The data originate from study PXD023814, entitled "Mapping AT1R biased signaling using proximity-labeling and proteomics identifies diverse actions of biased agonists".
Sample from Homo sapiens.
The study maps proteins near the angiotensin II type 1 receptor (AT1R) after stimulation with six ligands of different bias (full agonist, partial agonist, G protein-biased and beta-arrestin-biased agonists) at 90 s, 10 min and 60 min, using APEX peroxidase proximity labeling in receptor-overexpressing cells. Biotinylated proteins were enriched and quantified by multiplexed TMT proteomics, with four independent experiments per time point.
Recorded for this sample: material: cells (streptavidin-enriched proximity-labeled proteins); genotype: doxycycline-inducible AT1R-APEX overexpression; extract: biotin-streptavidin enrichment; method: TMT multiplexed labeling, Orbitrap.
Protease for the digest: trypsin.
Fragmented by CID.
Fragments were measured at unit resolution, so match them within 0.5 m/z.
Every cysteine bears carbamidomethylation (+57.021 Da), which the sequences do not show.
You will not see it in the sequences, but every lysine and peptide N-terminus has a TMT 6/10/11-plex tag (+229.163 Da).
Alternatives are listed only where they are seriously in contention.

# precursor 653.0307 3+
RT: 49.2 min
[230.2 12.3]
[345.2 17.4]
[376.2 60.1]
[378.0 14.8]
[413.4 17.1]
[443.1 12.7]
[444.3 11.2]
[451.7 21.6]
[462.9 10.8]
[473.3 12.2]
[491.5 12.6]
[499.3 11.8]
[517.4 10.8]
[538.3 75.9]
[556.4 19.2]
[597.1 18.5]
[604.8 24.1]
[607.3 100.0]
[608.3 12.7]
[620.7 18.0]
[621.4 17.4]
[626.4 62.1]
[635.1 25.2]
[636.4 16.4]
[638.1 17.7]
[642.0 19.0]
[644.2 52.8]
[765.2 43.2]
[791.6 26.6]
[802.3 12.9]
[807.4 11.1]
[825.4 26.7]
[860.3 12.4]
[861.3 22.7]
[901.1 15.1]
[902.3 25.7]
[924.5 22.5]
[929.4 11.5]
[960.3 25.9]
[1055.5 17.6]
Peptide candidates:
1. NVLVVAVMHNCDK	0.99
Elemental formula: C79[13C]8H147N21[15N]2O23S2; Theoretical neutral mass: 1956.0691 Da; Intensity explained: 38%; Bond coverage: 8 of 12; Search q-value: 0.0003; From protein: Zinc finger FYVE domain-containing protein 9 (ZFYVE9, O95405); Protein positions: 147-159; Protein's organism: Homo sapiens; Observed mass: 1956.070 Da; Order not fixed by the main ion series: V4-A6, N10-D12
What each peak is:
376.2 y1
765.2 y4
902.3 y5
451.7 y5 2+
517.4 y6 2+
345.2 y6 3+
807.4 y12 2+
443.1 b2
556.4 b3
825.4 b6
413.4 b6 2+
924.5 b7
462.9 b7 2+
1055.5 b8
597.1 b9 2+
791.6 b12 2+
473.3 y2-H2O